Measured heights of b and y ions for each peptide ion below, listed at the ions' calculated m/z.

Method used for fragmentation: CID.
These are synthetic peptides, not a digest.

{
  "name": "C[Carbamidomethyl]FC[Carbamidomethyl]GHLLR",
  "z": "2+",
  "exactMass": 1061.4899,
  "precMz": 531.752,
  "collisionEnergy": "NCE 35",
  "mz": [755.398,595.367,468.137,401.287,888.385,175.119,288.203,525.158,308.106,775.301,378.203,538.346,662.217,451.737,444.696,298.187,331.612,902.466],
  "int": [1.000,0.618,0.412,0.294,0.265,0.235,0.235,0.235,0.177,0.177,0.147,0.118,0.118,0.088,0.059,0.029,0.029,0.029],
  "ann": ["y6","y5","b3","y3","b7","y1","y2","b4","b2","b6","y6^2","y4","b5","y7^2","b7^2","y5^2","b5^2","y7"]
}

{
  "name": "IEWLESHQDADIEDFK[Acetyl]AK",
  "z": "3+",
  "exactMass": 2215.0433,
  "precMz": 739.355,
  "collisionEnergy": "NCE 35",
  "mz": [662.794,779.393,719.336,650.351,987.466,783.857,841.371,535.324,1324.580,1007.504,892.477,1023.489,837.884,894.426,605.280,446.742,569.762,671.340,1209.553,914.905,388.255,243.134,429.213,729.847,542.297,773.363,895.431,1051.987,1078.542,390.200,539.774,597.288,661.317,1035.476,1138.516,1437.664,504.256,999.958,1193.568,512.248,758.372],
  "int": [1.000,0.910,0.690,0.640,0.500,0.460,0.270,0.250,0.210,0.190,0.170,0.130,0.120,0.120,0.110,0.090,0.080,0.080,0.080,0.070,0.060,0.050,0.050,0.050,0.040,0.040,0.040,0.040,0.040,0.030,0.030,0.030,0.030,0.030,0.030,0.030,0.020,0.020,0.020,0.010,0.010],
  "ann": ["b11^2","y6","b12^2","y5","y16^2","b13^2","b14^2","y4","b11","y8","y7","b8","y14^2","y15^2","b10^2","y7^2","b9^2","b5","b10","b15^2","y3","b2","b3","y12^2","b4","y13^2","b7","y17^2","y9","y6^2","y9^2","y10^2","y11^2","b17^2","b9","b12","y8^2","b16^2","y10","b8^2","b6"]
}

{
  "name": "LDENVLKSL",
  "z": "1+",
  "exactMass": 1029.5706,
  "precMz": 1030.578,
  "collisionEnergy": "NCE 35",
  "mz": [899.483,802.467,684.356,571.272,812.451,673.424,460.313,917.494,472.204,347.229,559.381],
  "int": [1.000,0.550,0.500,0.470,0.190,0.160,0.150,0.140,0.110,0.100,0.060],
  "ann": ["b8","y7","b6","b5","b7","y6","y4","y8","b4","y3","y5"]
}

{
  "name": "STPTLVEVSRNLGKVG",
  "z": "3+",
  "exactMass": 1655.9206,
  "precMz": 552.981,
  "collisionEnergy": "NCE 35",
  "mz": [734.928,579.336,686.401,189.087,415.746,500.271,465.280,535.796,635.878,529.801,649.359],
  "int": [1.000,0.091,0.091,0.068,0.068,0.068,0.045,0.045,0.045,0.023,0.023],
  "ann": ["y14^2","y11^2","y13^2","b2","y8^2","b5","y9^2","b10^2","y12^2","y10^2","b12^2"]
}

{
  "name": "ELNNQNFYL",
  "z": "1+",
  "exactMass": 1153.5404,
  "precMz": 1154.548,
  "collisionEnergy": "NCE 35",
  "mz": [1023.453,860.390,912.421,599.278,798.378,713.321,684.335,471.220,357.177,556.277],
  "int": [1.000,0.659,0.227,0.182,0.182,0.159,0.091,0.045,0.023,0.023],
  "ann": ["b8","b7","y7","b5","y6","b6","y5","b4","b3","y4"]
}

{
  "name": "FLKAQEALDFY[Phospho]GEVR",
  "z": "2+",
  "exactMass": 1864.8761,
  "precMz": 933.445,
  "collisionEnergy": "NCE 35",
  "mz": [803.369,850.349,965.376,1149.498,1477.636,1078.460,901.514,1016.541,460.292,703.281,717.393,788.430,1278.540,1163.609,588.350,1406.639,1592.703,859.911,1691.772,274.187,703.823,389.255,403.230,451.261,739.322,1605.731,539.734,582.308,846.389],
  "int": [1.000,0.880,0.800,0.690,0.540,0.520,0.450,0.400,0.350,0.320,0.240,0.190,0.180,0.120,0.110,0.100,0.100,0.090,0.080,0.070,0.060,0.050,0.030,0.020,0.020,0.020,0.010,0.010,0.010],
  "ann": ["y13^2","y6","y7","y9","y12","y8","b8","b9","b4","y5","b6","b7","y10","b10","b5","b11","b13","y14^2","b14","y2","b11^2","b3","y3","b8^2","y12^2","y13","y8^2","b10^2","b14^2"]
}

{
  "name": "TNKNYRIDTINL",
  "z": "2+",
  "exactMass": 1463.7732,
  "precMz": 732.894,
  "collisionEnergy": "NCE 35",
  "mz": [667.347,610.325,1005.511,625.349,1121.595,1219.643,688.388,890.484,1007.552,246.145,777.400,844.489,1106.559,503.259,553.783,458.236,460.277,682.370,1249.690,575.304,344.193,359.229,561.301,621.299,389.204],
  "int": [1.000,0.570,0.380,0.300,0.280,0.270,0.240,0.160,0.150,0.110,0.090,0.090,0.090,0.080,0.080,0.070,0.050,0.050,0.050,0.040,0.030,0.030,0.030,0.030,0.010],
  "ann": ["b11^2","b10^2","b8","y10^2","y9","b10","y6","b7","y8","y2","b6","y7","b9","b8^2","b9^2","b4","y4","y11^2","y10","y5","b3","y3","y9^2","b5","b6^2"]
}

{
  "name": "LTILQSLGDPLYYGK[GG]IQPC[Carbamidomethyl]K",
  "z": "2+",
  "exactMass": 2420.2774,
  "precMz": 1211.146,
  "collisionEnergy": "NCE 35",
  "mz": [1480.762,1652.810,1107.562,944.498,404.196,941.530,1270.625,1595.789,1047.538,1852.926,945.522,1765.894,1314.730,1890.037,1154.604,1477.794,532.255,645.339,569.366,656.398,769.482,1104.080,1151.667,826.503,887.477,1038.583,1138.093,1776.953,798.398,926.967,990.996,1980.985,740.884],
  "int": [1.000,0.440,0.320,0.280,0.190,0.190,0.160,0.150,0.130,0.130,0.120,0.110,0.090,0.090,0.080,0.080,0.060,0.060,0.050,0.050,0.050,0.050,0.050,0.030,0.030,0.030,0.030,0.030,0.020,0.020,0.020,0.020,0.010],
  "ann": ["y11","y13","y8","y7","y3","b9","y9","y12","y17^2","y15","b16^2","y14","b12","b16","y19^2","b13","y4","y5","b5","b6","b7","y18^2","b11","b8","y6","b10","b19^2","b15","y12^2","y15^2","y16^2","y16","y11^2"]
}

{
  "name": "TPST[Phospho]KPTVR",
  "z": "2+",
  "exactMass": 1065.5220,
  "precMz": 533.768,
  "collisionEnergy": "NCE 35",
  "mz": [472.288,434.718,467.154,483.244,600.383,595.249,199.108,892.418,175.119,868.429,446.712,692.302,274.187,781.397,375.235,397.178,286.140,391.202,300.695,793.349,236.648],
  "int": [1.000,0.810,0.550,0.520,0.450,0.260,0.200,0.130,0.120,0.120,0.110,0.090,0.060,0.060,0.050,0.050,0.030,0.030,0.020,0.020,0.010],
  "ann": ["y4","y7^2","b4","y8^2","y5","b5","b2","b8","y1","y7","b8^2","b6","y2","y6","y3","b7^2","b3","y6^2","y5^2","b7","y4^2"]
}

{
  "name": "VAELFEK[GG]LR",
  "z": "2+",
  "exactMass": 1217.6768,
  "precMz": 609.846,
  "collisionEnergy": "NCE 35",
  "mz": [806.452,659.383,560.308,524.793,919.536,530.341,1044.572,300.155,288.203,413.239,460.272,689.350,931.488,1048.579,175.119,403.730,522.790,330.195,466.248,1119.616],
  "int": [1.000,0.600,0.460,0.450,0.350,0.330,0.270,0.250,0.230,0.200,0.190,0.160,0.140,0.140,0.060,0.050,0.030,0.010,0.010,0.010],
  "ann": ["y5","y4","b5","y7^2","y6","y3","b8","b3","y2","b4","y6^2","b6","b7","y7","y1","y5^2","b8^2","y4^2","b7^2","y8"]
}

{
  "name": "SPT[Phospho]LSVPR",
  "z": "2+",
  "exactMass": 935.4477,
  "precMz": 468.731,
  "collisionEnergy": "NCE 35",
  "mz": [458.272,272.172,371.240,425.215,571.356,185.092,366.106,175.119,566.222,479.190,376.689,665.291,752.370,286.182,762.343],
  "int": [1.000,0.620,0.460,0.400,0.280,0.180,0.170,0.120,0.100,0.090,0.080,0.080,0.070,0.020,0.010],
  "ann": ["y4","y2","y3","y7^2","y5","b2","b3","y1","b5","b4","y6^2","b6","y6","y5^2","b7"]
}

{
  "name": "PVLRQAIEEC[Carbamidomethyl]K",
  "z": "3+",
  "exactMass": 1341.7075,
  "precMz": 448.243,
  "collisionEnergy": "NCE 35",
  "mz": [573.800,623.335,565.229,307.143,518.793,333.208,665.409,197.128,436.186,389.750,517.258,598.808,678.313,778.493,233.660,283.118,439.208,297.690,339.660,454.272,466.314,594.372,749.350],
  "int": [1.000,0.360,0.160,0.130,0.100,0.090,0.080,0.050,0.050,0.040,0.040,0.040,0.040,0.030,0.020,0.020,0.020,0.010,0.010,0.010,0.010,0.010,0.010],
  "ann": ["y9^2","y10^2","y4","y2","b9^2","b6^2","b6","b2","y3","b7^2","y8^2","b10^2","y5","b7","b4^2","y4^2","y7^2","b5^2","y5^2","b8^2","b4","b5","y6"]
}

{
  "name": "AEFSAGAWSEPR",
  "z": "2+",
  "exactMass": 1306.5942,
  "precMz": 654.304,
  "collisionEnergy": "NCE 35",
  "mz": [802.384,554.265,488.246,674.326,272.172,401.214,960.453,873.421,634.283,1036.437,820.362,907.394,506.225,745.363,1107.522,348.155,435.187,563.246,201.087,437.214,618.786],
  "int": [1.000,0.620,0.580,0.570,0.420,0.260,0.260,0.250,0.240,0.240,0.200,0.200,0.180,0.170,0.110,0.080,0.060,0.060,0.050,0.020,0.010],
  "ann": ["y7","y10^2","y4","y5","y2","y3","y9","y8","b7","b10","b8","b9","b5","y6","y10","b3","b4","b6","b2","y8^2","y11^2"]
}

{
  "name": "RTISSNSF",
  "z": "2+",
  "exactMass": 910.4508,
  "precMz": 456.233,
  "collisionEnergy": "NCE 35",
  "mz": [746.379,166.086,373.693,659.347,253.118,371.240,541.225,545.304,367.161,229.640,258.156,654.309],
  "int": [1.000,0.500,0.410,0.310,0.240,0.180,0.110,0.080,0.040,0.030,0.030,0.020],
  "ann": ["b7","y1","b7^2","b6","y2","b3","y5","b5","y3","b4^2","b2","y6"]
}